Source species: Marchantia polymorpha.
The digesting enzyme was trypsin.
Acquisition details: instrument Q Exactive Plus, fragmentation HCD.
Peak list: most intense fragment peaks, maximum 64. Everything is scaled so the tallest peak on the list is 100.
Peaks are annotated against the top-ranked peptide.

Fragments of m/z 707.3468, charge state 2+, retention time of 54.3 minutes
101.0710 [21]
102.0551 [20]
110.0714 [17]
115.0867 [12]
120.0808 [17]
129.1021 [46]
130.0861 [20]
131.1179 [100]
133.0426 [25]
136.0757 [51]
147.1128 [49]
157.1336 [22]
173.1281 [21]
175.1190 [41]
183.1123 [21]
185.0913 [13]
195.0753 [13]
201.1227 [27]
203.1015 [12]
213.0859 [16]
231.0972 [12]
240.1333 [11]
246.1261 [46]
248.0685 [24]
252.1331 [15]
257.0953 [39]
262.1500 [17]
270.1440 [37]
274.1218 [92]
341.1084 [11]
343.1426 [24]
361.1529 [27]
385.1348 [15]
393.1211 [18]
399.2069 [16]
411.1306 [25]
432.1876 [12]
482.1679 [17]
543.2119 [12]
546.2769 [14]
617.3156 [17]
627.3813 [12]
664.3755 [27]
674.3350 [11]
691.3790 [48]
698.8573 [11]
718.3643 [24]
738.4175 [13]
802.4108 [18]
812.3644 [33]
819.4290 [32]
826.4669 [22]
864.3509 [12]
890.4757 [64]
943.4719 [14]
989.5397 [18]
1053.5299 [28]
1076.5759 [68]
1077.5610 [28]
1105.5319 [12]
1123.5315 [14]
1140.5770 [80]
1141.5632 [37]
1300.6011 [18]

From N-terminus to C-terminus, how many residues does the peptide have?
12 amino acid residues.

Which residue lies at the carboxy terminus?
That is lysine (K).

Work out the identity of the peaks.
274.1218 is b2, 1140.5770 is y10, 1076.5759 is y10-CH4SO, 890.4757 is y8, 136.0757 is imm. Y, 147.1128 is y1, 691.3790 is y6, 129.1021 is y1-H2O, 246.1261 is a2, 1053.5299 is y9, 361.1529 is b3, 411.1306 is internal C[+57.0215]SY, 133.0426 is imm. C(cam), 343.1426 is b3-H2O, 101.0710 is imm. Q, 130.0861 is y1-NH3, 989.5397 is y9-CH4SO, 393.1211 is internal C[+57.0215]SY-H2O, 1300.6011 is y11, 802.4108 is y7-NH3, 482.1679 is internal C[+57.0215]SYA, 432.1876 is internal GM[+15.9949]NL, 627.3813 is y6-CH4SO

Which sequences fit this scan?
IC[+57.0215]SYAQGM[+15.9949]NLIK
Probability correct: 99%
Other contenders: none in contention